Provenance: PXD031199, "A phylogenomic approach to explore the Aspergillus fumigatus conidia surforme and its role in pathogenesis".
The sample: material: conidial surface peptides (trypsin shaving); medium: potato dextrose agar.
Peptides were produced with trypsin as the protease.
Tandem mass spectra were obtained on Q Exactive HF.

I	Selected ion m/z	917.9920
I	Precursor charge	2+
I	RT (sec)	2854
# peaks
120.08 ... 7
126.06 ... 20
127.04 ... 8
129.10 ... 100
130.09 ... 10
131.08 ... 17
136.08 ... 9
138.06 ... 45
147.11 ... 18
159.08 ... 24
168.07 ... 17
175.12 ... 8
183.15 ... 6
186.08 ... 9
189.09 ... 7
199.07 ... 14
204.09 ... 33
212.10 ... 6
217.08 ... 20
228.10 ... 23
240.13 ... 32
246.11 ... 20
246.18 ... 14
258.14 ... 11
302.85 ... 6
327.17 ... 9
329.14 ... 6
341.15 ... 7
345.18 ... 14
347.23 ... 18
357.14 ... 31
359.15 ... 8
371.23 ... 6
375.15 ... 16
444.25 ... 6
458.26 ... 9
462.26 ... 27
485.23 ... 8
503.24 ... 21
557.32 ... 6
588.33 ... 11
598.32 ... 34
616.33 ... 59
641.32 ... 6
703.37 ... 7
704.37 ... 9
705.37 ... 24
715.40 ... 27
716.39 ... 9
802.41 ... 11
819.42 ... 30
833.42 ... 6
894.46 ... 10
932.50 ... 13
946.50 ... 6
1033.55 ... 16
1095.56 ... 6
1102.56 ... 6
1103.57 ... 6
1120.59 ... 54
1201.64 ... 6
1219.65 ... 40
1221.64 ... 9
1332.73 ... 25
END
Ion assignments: y1 (147.11) | y2 (246.18) | y3 (347.23) | y4 (462.26) | y7 (705.37) | y8 (819.42) | y9 (932.50) | y10 (1033.55) | y11 (1120.59) | y12 (1219.65) | y13 (1332.73) | b2 (159.08) | b3 (246.11) | b4 (375.15) | b5 (503.24) | b6 (616.33) | b7 (715.40) | y1-H2O (129.10) | y1-NH3 (130.09) | y4-H2O (444.25) | y12-H2O (1201.64) | b3-H2O (228.10) | b4-H2O (357.14) | b5-H2O (485.23) | b6-H2O (598.32) | a2 (131.08) | a6 (588.33) | internal ST (189.09) | internal SE-H2O (199.07) | internal SE (217.08) | internal EK-H2O (240.13) | internal EK (258.14) | internal SEK-H2O (327.17) | internal SEK (345.18) | internal SGVD (359.15) | internal EKL (371.23) | internal SEKL (458.26)
Peptide matches: {"SASEKLVSTINSGVDTVK": 0.99}
Error: +0.6 ppm
Backbone bonds with an ion: 14 of 17
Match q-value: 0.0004
Neutral mass: 1833.969 Da